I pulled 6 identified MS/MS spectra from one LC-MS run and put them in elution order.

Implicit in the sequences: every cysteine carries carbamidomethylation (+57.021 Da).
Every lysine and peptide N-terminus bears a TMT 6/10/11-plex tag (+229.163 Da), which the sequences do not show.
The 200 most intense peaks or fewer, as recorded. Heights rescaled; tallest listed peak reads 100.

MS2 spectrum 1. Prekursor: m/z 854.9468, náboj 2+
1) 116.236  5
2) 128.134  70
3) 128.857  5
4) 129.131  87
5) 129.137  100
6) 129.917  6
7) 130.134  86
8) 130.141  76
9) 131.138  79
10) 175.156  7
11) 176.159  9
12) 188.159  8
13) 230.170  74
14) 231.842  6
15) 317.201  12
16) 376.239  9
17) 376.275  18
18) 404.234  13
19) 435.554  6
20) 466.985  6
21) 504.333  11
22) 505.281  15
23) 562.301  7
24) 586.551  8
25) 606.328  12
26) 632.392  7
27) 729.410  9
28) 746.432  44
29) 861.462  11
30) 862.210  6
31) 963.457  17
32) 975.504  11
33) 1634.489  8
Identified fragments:
- y1, 376.275
- y2, 504.333
- y3, 632.392
- y4, 746.432
- y5, 861.462
- y6, 975.504
- b1, 317.201
- b2, 404.234
- b3, 505.281
- b4, 606.328
- b7, 963.457
- y4-NH3, 729.410
- a2, 376.239
- intact tag, 230.170
- reporter, 128.134
- reporter, 129.131
- reporter, 129.137
- reporter, 130.134
- reporter, 130.141
- reporter, 131.138
Best match: SSTTQNN[+0.9840]NQQK
Assignment confidence: 99%
Monoisotopic mass: 1707.8793 Da; Error: -0.2 ppm; Matched intensity: 90%; Stretches of unproven order: none

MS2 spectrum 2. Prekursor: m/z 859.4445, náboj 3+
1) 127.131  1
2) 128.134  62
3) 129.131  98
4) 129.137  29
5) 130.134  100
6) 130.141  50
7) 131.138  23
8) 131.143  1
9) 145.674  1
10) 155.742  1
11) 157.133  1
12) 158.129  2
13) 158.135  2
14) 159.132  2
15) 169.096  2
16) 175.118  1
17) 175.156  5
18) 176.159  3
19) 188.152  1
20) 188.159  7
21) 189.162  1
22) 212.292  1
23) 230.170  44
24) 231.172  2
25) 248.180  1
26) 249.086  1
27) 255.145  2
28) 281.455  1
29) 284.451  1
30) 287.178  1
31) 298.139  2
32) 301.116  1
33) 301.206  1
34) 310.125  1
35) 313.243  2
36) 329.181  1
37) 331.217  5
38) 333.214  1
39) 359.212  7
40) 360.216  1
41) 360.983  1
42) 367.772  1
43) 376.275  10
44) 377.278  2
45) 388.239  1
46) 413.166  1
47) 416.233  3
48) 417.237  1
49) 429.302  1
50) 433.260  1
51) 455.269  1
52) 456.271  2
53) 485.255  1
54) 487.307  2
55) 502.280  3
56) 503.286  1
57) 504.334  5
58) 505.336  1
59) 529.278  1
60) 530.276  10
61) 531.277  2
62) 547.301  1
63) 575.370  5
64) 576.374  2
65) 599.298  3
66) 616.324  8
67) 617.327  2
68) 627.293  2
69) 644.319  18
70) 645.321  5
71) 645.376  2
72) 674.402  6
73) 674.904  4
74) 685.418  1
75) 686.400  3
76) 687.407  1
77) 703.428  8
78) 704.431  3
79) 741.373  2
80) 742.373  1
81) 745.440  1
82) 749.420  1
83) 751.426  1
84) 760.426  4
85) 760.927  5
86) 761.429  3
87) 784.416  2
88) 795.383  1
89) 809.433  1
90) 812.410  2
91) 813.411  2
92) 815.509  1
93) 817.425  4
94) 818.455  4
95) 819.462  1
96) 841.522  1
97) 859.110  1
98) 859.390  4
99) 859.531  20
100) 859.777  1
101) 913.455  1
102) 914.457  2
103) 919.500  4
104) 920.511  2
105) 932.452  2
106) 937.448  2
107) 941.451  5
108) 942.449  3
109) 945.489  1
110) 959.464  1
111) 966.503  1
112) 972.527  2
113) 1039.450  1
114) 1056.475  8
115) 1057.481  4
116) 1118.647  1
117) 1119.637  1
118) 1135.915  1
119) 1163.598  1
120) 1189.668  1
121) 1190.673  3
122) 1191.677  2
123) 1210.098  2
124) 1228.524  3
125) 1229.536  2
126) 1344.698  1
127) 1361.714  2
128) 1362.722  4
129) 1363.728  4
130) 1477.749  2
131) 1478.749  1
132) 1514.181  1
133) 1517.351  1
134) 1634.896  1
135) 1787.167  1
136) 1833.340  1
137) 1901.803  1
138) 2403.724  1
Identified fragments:
- y1, 376.275
- y2, 504.334
- y3, 575.370
- y4, 703.428
- y5, 818.455
- y6, 919.500
- y8^2, 674.402
- y10^2, 760.426
- y14^2, 966.503
- b1, 359.212
- b2, 416.233
- b3, 530.276
- b4, 644.319
- b5, 741.373
- b6, 812.410
- b7, 941.451
- b8, 1056.475
- b10, 1228.524
- y2-NH3, 487.307
- y4-H2O, 685.418
- y4-NH3, 686.400
- y10-H2O^2, 751.426
- y11-NH3^2, 809.433
- b4-NH3, 627.293
- b6-NH3, 795.383
- b8-NH3, 1039.450
- a1, 331.217
- a2, 388.239
- a3, 502.280
- a4, 616.324
- a6, 784.416
- a7, 913.455
- precursor^3, 859.110
- int(PA), 169.096
- int(PAE), 298.139
- int(PAEN[+0.9840]), 413.166
- int(AK), 429.302
- int(DAKT), 645.376
- intact tag, 230.170
- reporter, 127.131
- reporter, 128.134
- reporter, 129.131
- reporter, 129.137
- reporter, 130.134
- reporter, 130.141
- reporter, 131.138
- reporter, 131.143
- intact tag iso1, 231.172
- b1 iso1, 360.216
- y1 iso1, 377.278
- b2 iso1, 417.237
- a3 iso1, 503.286
- y2 iso1, 505.336
- b3 iso1, 531.277
- y3 iso1, 576.374
- a4 iso1, 617.327
- b4 iso1, 645.321
- y8^2 iso1, 674.904
- y4-NH3 iso1, 687.407
- y4 iso1, 704.431
- b5 iso1, 742.373
- y10^2 iso1, 760.927
- y10^2 iso2, 761.429
- b6 iso1, 813.411
- y5 iso1, 819.462
- a7 iso1, 914.457
- y6 iso1, 920.511
- b7 iso1, 942.449
- b8 iso1, 1057.481
- b10 iso1, 1229.536
Best match: EGNNPAEN[+0.9840]GDAKTDQAQK as its M+1 isotope
Assignment confidence: 90%
Monoisotopic mass: 2574.3130 Da; Matched intensity: 83%; Stretches of unproven order: G9-D10, A11-K12

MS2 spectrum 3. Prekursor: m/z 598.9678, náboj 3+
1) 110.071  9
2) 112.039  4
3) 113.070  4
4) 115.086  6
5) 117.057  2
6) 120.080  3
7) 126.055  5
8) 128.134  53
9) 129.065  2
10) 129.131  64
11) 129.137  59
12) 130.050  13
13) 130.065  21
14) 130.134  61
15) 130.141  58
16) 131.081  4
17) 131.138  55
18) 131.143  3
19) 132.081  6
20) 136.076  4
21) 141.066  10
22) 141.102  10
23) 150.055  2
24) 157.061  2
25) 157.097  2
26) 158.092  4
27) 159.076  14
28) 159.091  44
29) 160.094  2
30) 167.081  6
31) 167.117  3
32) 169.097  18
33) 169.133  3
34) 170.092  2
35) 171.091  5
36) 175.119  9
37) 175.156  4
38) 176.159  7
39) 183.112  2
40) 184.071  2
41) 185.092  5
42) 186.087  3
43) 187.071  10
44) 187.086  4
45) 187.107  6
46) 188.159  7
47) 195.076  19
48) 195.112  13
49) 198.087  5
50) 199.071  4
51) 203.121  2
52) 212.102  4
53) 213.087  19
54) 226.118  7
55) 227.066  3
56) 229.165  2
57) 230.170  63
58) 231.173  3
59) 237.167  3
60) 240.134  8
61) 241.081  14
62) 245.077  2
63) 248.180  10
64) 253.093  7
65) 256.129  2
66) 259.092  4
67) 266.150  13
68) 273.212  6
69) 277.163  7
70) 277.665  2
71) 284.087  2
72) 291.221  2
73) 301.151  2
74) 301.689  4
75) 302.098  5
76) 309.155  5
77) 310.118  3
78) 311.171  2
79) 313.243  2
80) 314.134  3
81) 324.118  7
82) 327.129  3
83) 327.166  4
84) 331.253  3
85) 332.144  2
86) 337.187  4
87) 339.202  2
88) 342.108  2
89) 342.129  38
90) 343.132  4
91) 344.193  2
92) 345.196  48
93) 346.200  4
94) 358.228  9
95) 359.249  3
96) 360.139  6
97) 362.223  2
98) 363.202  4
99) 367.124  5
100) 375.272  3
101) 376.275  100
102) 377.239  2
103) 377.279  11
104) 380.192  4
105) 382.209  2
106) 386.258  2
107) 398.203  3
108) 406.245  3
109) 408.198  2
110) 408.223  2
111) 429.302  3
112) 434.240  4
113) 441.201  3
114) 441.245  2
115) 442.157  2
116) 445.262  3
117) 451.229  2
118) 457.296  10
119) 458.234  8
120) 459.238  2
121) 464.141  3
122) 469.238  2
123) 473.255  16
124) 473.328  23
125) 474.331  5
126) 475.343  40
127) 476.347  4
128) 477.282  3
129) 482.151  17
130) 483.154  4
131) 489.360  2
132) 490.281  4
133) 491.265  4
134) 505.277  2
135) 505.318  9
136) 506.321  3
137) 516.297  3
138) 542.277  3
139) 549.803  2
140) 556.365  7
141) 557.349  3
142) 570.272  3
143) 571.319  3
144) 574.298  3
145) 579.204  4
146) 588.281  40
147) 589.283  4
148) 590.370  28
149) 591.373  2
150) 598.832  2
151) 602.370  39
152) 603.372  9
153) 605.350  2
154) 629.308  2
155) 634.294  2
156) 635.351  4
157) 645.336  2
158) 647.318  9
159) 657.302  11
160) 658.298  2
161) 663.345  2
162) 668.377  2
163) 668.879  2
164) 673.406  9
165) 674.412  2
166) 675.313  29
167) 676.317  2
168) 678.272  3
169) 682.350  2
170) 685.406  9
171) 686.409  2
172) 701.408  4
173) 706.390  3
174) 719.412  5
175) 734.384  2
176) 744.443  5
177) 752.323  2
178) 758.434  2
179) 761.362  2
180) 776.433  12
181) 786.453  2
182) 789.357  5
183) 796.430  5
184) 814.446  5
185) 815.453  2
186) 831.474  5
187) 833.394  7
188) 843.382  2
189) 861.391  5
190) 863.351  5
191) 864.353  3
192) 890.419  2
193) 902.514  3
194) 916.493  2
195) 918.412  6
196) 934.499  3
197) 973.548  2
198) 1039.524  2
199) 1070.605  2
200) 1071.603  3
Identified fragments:
- y1, 376.275
- y2, 475.343
- y3, 590.370
- y4, 719.412
- y5, 776.433
- y7, 934.499
- b1, 345.196
- b2, 473.255
- b3, 588.281
- b4, 675.313
- b5, 861.391
- b6, 918.412
- y1-NH3, 359.249
- y4-H2O, 701.408
- y7-H2O, 916.493
- b3-H2O, 570.272
- b4-H2O, 657.302
- b5-H2O, 843.382
- a2, 445.262
- a4, 647.318
- a5, 833.394
- a6, 890.419
- int(GED-H2O), 284.087
- int(GED), 302.098
- imm(W), 159.091
- intact tag, 230.170
- reporter, 128.134
- reporter, 129.131
- reporter, 129.137
- reporter, 130.134
- reporter, 130.141
- reporter, 131.138
- reporter, 131.143
- imm(W) iso1, 160.094
- intact tag iso1, 231.173
- b1 iso1, 346.200
- y1 iso1, 377.279
- y2 iso1, 476.347
- b3 iso1, 589.283
- y3 iso1, 591.373
- b4 iso1, 676.317
Best match: N[+0.9840]QN[+0.9840]SWGTGEDVK
Assignment confidence: 98%
Monoisotopic mass: 1793.8838 Da; Error: -1.2 ppm; Matched intensity: 52%; Stretches of unproven order: none

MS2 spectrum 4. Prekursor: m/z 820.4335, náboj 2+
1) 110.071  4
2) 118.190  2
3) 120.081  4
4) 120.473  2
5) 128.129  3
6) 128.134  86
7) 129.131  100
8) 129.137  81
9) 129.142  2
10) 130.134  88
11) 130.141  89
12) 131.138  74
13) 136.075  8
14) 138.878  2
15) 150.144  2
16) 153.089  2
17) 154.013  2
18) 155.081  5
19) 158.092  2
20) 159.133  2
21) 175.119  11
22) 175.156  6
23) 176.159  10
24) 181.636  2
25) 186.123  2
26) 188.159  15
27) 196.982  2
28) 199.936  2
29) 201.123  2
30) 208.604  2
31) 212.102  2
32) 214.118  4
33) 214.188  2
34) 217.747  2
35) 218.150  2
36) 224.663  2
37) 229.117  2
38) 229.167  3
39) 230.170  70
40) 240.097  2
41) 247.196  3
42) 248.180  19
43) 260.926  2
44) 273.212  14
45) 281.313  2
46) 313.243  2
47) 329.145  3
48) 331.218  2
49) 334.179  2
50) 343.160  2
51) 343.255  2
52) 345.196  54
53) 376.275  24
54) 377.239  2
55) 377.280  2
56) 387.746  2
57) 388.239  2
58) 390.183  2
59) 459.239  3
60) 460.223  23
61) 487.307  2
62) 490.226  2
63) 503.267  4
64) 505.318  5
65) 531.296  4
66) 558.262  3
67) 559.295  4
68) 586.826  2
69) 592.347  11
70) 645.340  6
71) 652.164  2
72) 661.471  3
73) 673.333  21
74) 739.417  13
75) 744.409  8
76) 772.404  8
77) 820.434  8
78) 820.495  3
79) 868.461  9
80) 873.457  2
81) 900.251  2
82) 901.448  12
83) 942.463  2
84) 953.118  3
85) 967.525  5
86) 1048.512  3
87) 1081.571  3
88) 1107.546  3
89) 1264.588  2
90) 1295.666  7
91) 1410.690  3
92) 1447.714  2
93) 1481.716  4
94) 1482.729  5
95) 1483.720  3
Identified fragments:
- y1, 376.275
- y2, 505.318
- y3, 592.347
- y4, 739.417
- y5, 868.461
- y6, 967.525
- y7, 1081.571
- y9, 1295.666
- b1, 345.196
- b2, 460.223
- b3, 559.295
- b4, 673.333
- b5, 772.404
- b6, 901.448
- b7, 1048.512
- b9, 1264.588
- y2-H2O, 487.307
- a3, 531.296
- a4, 645.340
- a5, 744.409
- precursor^2, 820.434
- int(VN-CO), 186.123
- int(VE-CO), 201.123
- int(VN), 214.118
- int(VE), 229.117
- int(DVN), 329.145
- int(NVE), 343.160
- int(NVEF), 490.226
- imm(F), 120.081
- intact tag, 230.170
- reporter, 128.129
- reporter, 128.134
- reporter, 129.131
- reporter, 129.137
- reporter, 129.142
- reporter, 130.134
- reporter, 130.141
- reporter, 131.138
- y1 iso1, 377.280
Best match: N[+0.9840]DVNVEFSEK
Assignment confidence: 99%
Monoisotopic mass: 1638.8507 Da; Error: +1.1 ppm; Matched intensity: 81%; Stretches of unproven order: none

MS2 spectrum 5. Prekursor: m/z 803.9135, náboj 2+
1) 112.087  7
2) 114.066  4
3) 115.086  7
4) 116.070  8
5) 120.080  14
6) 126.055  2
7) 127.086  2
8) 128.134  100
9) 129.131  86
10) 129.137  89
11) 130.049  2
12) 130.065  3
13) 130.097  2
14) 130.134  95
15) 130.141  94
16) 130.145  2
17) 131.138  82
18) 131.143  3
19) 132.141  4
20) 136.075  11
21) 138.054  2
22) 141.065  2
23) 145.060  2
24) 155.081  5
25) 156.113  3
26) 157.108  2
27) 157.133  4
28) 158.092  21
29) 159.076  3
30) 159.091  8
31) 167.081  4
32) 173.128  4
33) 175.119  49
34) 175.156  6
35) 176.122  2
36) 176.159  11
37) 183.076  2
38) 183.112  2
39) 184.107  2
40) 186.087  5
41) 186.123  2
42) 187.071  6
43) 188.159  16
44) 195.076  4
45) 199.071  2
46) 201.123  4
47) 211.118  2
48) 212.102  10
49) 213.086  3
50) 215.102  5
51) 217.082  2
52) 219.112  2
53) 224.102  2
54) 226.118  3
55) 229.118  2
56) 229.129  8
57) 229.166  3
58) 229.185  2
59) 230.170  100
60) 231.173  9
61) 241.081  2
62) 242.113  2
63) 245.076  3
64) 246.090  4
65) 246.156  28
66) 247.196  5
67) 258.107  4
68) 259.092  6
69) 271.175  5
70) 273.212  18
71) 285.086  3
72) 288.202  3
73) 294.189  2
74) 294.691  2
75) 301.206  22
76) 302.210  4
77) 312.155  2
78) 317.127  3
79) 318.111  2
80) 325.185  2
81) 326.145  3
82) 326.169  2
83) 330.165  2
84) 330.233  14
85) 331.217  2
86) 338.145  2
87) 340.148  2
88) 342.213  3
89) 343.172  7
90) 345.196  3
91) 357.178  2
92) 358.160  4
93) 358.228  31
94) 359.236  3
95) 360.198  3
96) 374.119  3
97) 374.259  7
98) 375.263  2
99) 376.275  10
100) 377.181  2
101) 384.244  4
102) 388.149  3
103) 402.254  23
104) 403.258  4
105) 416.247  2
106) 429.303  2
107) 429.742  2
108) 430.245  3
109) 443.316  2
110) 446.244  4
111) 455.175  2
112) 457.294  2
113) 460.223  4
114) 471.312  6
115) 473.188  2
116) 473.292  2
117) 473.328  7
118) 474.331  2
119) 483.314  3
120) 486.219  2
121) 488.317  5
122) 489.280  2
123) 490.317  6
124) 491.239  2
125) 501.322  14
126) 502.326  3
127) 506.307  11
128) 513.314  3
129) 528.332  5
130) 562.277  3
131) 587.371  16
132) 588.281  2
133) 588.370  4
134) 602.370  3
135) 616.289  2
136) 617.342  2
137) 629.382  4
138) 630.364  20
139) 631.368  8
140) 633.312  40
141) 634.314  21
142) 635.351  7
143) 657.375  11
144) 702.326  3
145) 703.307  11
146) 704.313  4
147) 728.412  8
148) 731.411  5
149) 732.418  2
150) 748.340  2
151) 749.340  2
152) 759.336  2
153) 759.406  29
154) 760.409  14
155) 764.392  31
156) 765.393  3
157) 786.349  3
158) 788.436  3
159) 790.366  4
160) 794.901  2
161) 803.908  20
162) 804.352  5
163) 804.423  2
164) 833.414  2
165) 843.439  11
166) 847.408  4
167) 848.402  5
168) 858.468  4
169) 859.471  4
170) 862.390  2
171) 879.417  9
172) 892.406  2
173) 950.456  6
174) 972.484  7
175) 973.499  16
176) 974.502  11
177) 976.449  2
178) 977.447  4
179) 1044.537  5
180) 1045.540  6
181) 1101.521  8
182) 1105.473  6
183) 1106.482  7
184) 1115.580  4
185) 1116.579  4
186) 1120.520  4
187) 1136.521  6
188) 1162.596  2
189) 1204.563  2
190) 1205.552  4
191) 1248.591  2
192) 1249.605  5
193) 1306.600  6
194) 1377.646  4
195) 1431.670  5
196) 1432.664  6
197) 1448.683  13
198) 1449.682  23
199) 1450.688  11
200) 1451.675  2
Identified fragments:
- y1, 175.119
- y2, 288.202
- y3, 359.236
- y4, 506.307
- y5, 635.351
- y6, 764.392
- y7, 879.417
- y8, 950.456
- y10, 1136.521
- y11, 1249.605
- b1, 358.228
- b2, 471.312
- b3, 528.332
- b4, 657.375
- b5, 728.412
- b6, 843.439
- b7, 972.484
- b8, 1101.521
- b9, 1248.591
- y1-H2O, 157.108
- y1-NH3, 158.092
- y2-NH3, 271.175
- y3-NH3, 342.213
- y4-NH3, 489.280
- y5-H2O, 617.342
- y7-NH3, 862.390
- a1, 330.233
- a2, 443.316
- a4, 629.382
- int(GEA), 258.107
- int(N[+0.9840]EE), 374.119
- imm(R-NH3), 112.087
- imm(F), 120.080
- intact tag, 230.170
- reporter, 128.134
- reporter, 129.131
- reporter, 129.137
- reporter, 130.134
- reporter, 130.141
- reporter, 130.145
- reporter, 131.138
- reporter, 131.143
- reporter iso1, 132.141
- y1 iso1, 176.122
- intact tag iso1, 231.173
- y6 iso1, 765.393
Best match: QLGEAN[+0.9840]EEFALR
Assignment confidence: 98%
Monoisotopic mass: 1605.8201 Da; Error: -4.8 ppm; Matched intensity: 53%; Stretches of unproven order: none

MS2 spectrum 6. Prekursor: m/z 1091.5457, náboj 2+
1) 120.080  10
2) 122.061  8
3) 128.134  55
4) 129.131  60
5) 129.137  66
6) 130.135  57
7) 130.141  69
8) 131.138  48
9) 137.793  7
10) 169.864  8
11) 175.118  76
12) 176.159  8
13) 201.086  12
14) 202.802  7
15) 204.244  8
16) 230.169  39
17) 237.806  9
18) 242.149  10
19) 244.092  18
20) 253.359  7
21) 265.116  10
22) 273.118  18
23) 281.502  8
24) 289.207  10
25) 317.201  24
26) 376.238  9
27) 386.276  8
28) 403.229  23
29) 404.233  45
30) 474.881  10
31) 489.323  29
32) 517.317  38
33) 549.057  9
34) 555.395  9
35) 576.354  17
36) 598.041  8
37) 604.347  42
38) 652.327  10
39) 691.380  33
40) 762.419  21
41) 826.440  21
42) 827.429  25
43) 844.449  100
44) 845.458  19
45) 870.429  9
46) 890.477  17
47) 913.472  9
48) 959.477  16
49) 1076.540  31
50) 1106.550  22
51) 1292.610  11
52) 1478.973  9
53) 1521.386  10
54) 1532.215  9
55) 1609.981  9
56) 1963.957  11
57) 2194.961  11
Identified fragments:
- y1, 175.118
- y3, 403.229
- y7, 844.449
- y8, 959.477
- y9, 1106.550
- y11, 1292.610
- b1, 317.201
- b2, 404.233
- b3, 517.317
- b4, 604.347
- b5, 691.380
- b6, 762.419
- b7, 890.477
- b9, 1076.540
- y2-NH3, 273.118
- y7-H2O, 826.440
- y7-NH3, 827.429
- a1, 289.207
- a2, 376.238
- a3, 489.323
- a4, 576.354
- int(AE), 201.086
- int(QL), 242.149
- int(N[+0.9840]Q), 244.092
- imm(F), 120.080
- intact tag, 230.169
- reporter, 128.134
- reporter, 129.131
- reporter, 129.137
- reporter, 130.135
- reporter, 130.141
- reporter, 131.138
- y7 iso1, 845.458
Best match: SSLSSAQADFN[+0.9840]QLAELDR
Assignment confidence: 99%
Monoisotopic mass: 2181.0752 Da; Error: +0.7 ppm; Matched intensity: 84%; Stretches of unproven order: A8-D9, Q12-E15, L16-D17

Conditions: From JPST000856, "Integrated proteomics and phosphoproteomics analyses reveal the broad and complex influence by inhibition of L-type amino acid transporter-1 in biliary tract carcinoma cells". The specimen is from Homo sapiens. Recorded for this sample: strain: KKU-213; material: biliary tract cancer cells; extract: whole proteome. The protease used was trypsin. Acquisition was done on Q Exactive.